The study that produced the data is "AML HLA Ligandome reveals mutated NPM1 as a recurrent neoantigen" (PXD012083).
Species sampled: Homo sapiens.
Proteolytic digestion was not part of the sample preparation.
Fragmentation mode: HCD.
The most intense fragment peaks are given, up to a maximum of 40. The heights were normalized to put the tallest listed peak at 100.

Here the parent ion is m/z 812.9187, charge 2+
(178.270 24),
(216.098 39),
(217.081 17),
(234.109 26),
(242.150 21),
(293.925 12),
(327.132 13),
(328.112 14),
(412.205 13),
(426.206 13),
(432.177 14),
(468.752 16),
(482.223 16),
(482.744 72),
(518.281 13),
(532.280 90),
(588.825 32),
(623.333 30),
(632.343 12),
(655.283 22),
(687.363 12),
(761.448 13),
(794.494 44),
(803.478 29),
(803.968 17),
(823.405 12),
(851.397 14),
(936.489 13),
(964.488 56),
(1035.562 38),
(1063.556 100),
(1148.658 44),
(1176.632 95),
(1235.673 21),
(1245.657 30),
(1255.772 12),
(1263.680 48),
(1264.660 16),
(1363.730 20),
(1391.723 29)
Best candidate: [Acetyl]-MMGHRPVLVLSQNT (99%)
Mods: acetylation on the N-terminus
Chemical formula: C69H117N21O20S2
Error: +0.2 ppm
Bond coverage: 7 of 13
Observed mass: 1623.823 Da
Order taken from the database: M1-R5, P6-V7, N13-T14
Ion assignments:
| m/z | ion |
|---|---|
| 216.098 | y2-18 |
| 217.081 | y2-17 |
| 234.109 | y2 |
| 426.206 | b7^2 |
| 432.177 | y4-17 |
| 482.744 | b8^2 |
| 532.280 | b9^2 |
| 588.825 | b10^2 |
| 623.333 | b11-18^2 |
| 632.343 | b11^2 |
| 655.283 | b5 |
| 687.363 | b12-18^2 |
| 823.405 | a7 |
| 851.397 | b7 |
| 936.489 | a8 |
| 964.488 | b8 |
| 1035.562 | a9 |
| 1063.556 | b9 |
| 1176.632 | b10 |
| 1235.673 | a11 |
| 1245.657 | b11-18 |
| 1263.680 | b11 |
| 1363.730 | a12 |
| 1391.723 | b12 |